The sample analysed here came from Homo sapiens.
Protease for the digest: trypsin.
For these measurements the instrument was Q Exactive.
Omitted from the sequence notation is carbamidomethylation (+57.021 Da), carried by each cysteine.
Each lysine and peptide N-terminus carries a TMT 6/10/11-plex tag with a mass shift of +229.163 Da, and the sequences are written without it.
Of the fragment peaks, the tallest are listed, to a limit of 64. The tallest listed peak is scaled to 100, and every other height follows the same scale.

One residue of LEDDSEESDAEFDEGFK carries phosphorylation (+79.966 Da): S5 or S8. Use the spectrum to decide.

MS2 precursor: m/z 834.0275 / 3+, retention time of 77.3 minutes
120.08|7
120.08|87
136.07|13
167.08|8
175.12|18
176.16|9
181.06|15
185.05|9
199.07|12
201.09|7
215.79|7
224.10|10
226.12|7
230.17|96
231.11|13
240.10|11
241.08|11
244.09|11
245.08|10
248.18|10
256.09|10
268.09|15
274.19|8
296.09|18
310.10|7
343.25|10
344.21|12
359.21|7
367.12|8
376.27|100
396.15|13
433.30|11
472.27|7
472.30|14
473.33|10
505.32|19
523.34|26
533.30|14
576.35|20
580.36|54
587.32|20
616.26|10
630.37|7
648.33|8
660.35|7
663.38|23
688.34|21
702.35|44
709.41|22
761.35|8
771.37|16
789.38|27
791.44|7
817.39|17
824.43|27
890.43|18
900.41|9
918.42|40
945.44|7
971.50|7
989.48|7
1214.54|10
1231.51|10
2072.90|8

On the basis of b5 at 789.38 and b6 at 918.42, the site that fits is S8, not S5. The modification is on S8: LEDDSEES[Phospho]DAEFDEGFK.

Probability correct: 99%
What each peak is: 376.27 = y1, 523.34 = y2, 580.36 = y3, 709.41 = y4, 824.43 = y5, 971.50 = y6, 343.25 = b1, 472.30 = b2, 587.32 = b3, 702.35 = b4, 789.38 = b5, 918.42 = b6, 771.37 = b5-H2O, 900.41 = b6-H2O, 1231.51 = b9-H3PO4, 890.43 = a6, 201.09 = internal AE, 245.08 = internal ED, 120.08 = imm F, 230.17 = tag ion